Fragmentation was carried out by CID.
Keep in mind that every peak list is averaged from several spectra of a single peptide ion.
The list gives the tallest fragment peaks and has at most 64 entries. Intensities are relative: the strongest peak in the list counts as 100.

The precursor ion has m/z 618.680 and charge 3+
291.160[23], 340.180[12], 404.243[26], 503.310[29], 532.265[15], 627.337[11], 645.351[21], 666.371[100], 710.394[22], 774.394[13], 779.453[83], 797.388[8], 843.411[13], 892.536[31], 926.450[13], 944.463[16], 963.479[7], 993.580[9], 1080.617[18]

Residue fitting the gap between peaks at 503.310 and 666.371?
Peak-to-peak difference 163.061; matches tyrosine (Y), residue mass 163.063.

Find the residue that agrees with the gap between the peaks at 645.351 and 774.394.
Between the peaks lies a gap of 129.043, matching glutamate (E), for which the residue mass is 129.043.

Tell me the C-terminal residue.
It is lysine (K).

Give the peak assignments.
291.16 y(3); 340.18 internal-PLE; 404.24 y(4); 503.31 y(5); 532.27 b(5); 627.34 b(6)-H2O; 645.35 b(6); 666.37 y(6); 710.39 y(13)++; 774.39 b(7); 779.45 y(7); 843.41 b(8)-H2O; 892.54 y(8); 944.46 b(9)-H2O; 993.58 y(9); 1080.62 y(10)

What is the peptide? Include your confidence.
IFSSPLESTLLYVISGK, near certain